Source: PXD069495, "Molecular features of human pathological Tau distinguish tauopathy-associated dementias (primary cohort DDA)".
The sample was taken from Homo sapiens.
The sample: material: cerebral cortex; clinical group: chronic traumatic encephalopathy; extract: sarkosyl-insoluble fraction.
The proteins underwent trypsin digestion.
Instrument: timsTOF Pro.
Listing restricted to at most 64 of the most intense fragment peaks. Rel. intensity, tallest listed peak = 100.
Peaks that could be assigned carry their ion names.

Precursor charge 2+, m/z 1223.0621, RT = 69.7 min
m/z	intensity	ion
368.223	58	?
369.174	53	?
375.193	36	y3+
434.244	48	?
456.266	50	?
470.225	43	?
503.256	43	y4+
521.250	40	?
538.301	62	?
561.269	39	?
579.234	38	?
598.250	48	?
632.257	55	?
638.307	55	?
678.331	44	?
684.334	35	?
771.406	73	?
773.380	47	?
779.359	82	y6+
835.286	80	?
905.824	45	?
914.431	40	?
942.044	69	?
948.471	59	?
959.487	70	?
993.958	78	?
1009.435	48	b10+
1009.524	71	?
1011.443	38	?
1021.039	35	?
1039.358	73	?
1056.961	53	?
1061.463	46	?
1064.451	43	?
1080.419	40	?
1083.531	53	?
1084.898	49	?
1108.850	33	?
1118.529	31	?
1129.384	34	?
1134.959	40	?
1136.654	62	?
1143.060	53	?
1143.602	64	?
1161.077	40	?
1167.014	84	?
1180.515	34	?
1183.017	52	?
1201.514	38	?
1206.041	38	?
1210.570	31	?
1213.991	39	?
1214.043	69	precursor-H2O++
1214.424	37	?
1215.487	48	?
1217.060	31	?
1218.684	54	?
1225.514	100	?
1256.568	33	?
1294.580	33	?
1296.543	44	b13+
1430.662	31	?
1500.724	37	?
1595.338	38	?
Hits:
1. VSTVASEGDYGETGIEAFEQEAR (55%)
Neutral mass: 2444.110 Da